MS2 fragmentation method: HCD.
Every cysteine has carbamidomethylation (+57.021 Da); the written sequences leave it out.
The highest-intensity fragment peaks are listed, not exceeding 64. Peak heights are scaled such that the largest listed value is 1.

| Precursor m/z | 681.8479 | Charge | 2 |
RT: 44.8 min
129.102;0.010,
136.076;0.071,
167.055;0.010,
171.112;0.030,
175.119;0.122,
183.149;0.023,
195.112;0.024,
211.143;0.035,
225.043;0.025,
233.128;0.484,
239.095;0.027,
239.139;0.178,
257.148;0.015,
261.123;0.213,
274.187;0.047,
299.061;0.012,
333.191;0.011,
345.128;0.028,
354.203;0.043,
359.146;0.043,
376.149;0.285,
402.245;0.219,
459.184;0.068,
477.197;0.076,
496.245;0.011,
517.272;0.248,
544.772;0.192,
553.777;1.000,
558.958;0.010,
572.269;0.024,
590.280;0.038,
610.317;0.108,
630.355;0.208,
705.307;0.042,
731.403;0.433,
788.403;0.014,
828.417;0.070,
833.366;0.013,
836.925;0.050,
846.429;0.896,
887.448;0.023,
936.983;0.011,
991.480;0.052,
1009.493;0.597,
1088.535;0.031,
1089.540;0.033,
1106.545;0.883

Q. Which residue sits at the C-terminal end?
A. That is arginine (R).

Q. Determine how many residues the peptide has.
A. The peptide has 11 residues.

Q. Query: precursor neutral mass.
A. Evaluating 2 × (m/z − 1.00728) gives 1361.681 Da.

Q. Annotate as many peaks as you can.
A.
175.119: y1 +R
274.187: y2 +V
402.245: y3 +Q
630.355: y5 +LD
731.403: y6 +T
1009.493: y8 +YD
1106.545: y9 +P
553.777: y9++
610.317: y10++ +L
257.148: b2 +(+42.01)-TL
354.203: b3 +P
846.429: b7
991.480: y8-H2O
496.245: y8-H2O++
1088.535: y9-H2O
544.772: y9-H2O++
239.139: b2-H2O
828.417: b7-H2O
183.149: internal-LP-CO
211.143: internal-LP
233.128: internal-PY-CO
261.123: internal-PY
376.149: internal-PYD
477.197: internal-PYDT
590.280: internal-PYDTL
705.307: internal-PYDTLD
136.076: immonium Y
1089.540: y9-H2O iso1

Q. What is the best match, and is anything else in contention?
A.
1. (+42.01)-TLPYDTLDQVR 0.99

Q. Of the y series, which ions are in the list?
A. y1, y2, y3, y5, y6, y8, y9 and y10.

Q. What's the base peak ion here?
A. Ion: y9++. m/z: 553.777. Corresponds to the last 9 residues (PYDTLDQVR), charge 2+.

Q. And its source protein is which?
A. NADH-ubiquinone oxidoreductase 75 kDa subunit, mitochondrial (NDUFS1, P28331), residues 633 to 643.